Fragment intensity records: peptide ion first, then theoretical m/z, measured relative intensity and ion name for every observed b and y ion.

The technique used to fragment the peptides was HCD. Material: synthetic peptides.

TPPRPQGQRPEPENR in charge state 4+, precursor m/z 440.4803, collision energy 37
175.119:6 [y1]
199.108:4 [b2]
289.162:14 [y2]
436.553:2 [y11(3+)]
488.587:3 [y12(3+)]
509.781:3 [b9(2+)]
515.257:27 [y4]
520.938:100 [y13(3+)]
541.771:2 [y9(2+)]
553.289:18 [y14(3+)]
605.800:2 [y10(2+)]
622.828:5 [b11(2+)]
644.300:1 [y5]
654.326:29 [y11(2+)]
671.355:2 [b12(2+)]
741.353:12 [y6]

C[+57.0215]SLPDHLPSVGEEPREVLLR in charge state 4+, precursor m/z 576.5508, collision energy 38
175.119:27 [y1]
248.070:10 [b2]
355.650:10 [b6(2+)]
361.154:9 [b3]
393.253:2 [y6(2+)]
401.287:2 [y3]
441.780:34 [y7(2+)]
500.355:4 [y4]
506.301:5 [y8(2+)]
573.234:7 [b5]
599.333:12 [y10(2+)]
629.398:2 [y5]
648.867:8 [y11(2+)]
692.383:20 [y12(2+)]
710.293:6 [b6]
740.910:100 [y13(2+)]
797.452:12 [y14(2+)]
865.981:2 [y15(2+)]

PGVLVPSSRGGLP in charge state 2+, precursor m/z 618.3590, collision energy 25
116.071:5 [y1]
155.081:6 [b2]
254.150:25 [b3]
367.234:43 [b4]
385.711:1 [y8(2+)]
466.302:60 [b5]
560.827:14 [b12(2+)]
673.363:3 [y7]
770.416:100 [y8]
869.484:14 [y9]
982.568:8 [y10]
1120.647:3 [b12]

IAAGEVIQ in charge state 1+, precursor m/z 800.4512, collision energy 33
147.076:65 [y1]
185.128:31 [b2]
256.166:29 [b3]
260.160:58 [y2]
313.187:18 [b4]
442.230:85 [b5]
541.298:100 [b6]
654.382:10 [b7]

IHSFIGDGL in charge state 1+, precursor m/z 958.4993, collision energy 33
132.102:5 [y1]
251.150:100 [b2]
338.182:45 [b3]
474.256:9 [y5]
485.251:41 [b4]
598.335:16 [b5]
770.383:10 [b7]
827.405:14 [b8]

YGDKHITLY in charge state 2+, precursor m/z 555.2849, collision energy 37
182.081:100 [y1]
221.092:21 [b2]
295.165:51 [y2]
301.140:16 [b5(2+)]
336.119:14 [b3]
357.682:19 [b6(2+)]
396.213:3 [y3]
408.206:55 [b7(2+)]
464.214:21 [b4]
464.748:9 [b8(2+)]
473.753:4 [y8(2+)]
601.273:38 [b5]
646.356:4 [y5]
714.357:30 [b6]
774.451:3 [y6]
815.405:29 [b7]
928.489:5 [b8]
946.499:4 [y8]

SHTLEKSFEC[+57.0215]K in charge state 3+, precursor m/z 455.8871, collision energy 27
147.113:9 [y1]
225.098:100 [b2]
292.131:3 [y4(2+)]
307.143:43 [y2]
326.146:20 [b3]
335.647:9 [y5(2+)]
348.687:3 [b6(2+)]
392.203:7 [b7(2+)]
399.694:13 [y6(2+)]
436.186:23 [y3]
439.230:14 [b4]
464.216:7 [y7(2+)]
465.738:3 [b8(2+)]
520.758:16 [y8(2+)]
530.259:5 [b9(2+)]
568.273:28 [b5]
571.282:93 [y9(2+)]
583.254:33 [y4]
610.274:6 [b10(2+)]
639.811:4 [y10(2+)]
670.286:61 [y5]
696.367:6 [b6]
798.381:11 [y6]
927.424:11 [y7]

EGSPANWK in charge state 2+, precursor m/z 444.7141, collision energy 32
147.113:14 [y1]
187.071:7 [b2]
308.166:100 [y5(2+)]
333.192:26 [y2]
351.682:5 [y6(2+)]
447.235:26 [y3]
518.272:49 [y4]
615.325:55 [y5]
702.357:7 [y6]
759.378:4 [y7]

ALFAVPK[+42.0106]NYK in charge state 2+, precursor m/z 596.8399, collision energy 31
147.113:9 [y1]
185.128:18 [b2]
310.176:1 [y2]
332.197:22 [b3]
346.192:4 [y5(2+)]
395.727:4 [y6(2+)]
403.234:14 [b4]
424.219:7 [y3]
504.779:2 [y8(2+)]
594.325:4 [y4]
691.377:100 [y5]
790.446:22 [y6]
861.483:21 [y7]
1008.551:24 [y8]